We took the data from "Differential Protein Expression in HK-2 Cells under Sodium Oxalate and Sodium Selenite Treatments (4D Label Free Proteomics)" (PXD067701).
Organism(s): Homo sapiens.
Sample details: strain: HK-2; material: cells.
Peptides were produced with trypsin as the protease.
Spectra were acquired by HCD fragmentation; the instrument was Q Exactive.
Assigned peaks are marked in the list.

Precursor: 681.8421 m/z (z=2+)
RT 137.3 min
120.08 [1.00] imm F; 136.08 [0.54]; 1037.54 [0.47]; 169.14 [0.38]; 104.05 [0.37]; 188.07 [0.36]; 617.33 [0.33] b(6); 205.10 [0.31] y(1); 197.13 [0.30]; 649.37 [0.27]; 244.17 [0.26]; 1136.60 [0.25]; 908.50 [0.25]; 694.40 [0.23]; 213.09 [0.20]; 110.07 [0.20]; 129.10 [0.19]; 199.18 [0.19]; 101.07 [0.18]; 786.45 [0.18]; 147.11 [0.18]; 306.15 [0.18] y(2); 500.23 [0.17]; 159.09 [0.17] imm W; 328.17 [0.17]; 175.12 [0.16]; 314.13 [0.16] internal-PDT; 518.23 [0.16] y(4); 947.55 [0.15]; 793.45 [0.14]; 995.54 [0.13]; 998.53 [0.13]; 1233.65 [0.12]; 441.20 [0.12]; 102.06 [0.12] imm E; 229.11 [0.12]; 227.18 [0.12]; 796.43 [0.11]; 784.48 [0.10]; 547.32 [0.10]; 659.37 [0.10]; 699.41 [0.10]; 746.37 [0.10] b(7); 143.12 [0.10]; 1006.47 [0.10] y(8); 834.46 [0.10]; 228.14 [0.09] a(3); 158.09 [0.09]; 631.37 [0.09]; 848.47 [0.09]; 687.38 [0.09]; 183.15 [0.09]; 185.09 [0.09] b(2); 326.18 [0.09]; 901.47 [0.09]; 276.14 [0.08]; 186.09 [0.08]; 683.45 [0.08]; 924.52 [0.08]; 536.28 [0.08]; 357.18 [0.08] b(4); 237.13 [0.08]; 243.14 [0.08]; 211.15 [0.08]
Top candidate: SPATLFEVPDTW (0.85)
Modified residues: none; Monoisotopic mass: 1361.6503 Da; Intensity explained: 25%; Backbone bonds with an ion: 7 of 11; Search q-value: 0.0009; Neutral mass: 1361.670 Da; Order not shown by the fragments: S1-P2, A3-T4, L5-F6, P9-D10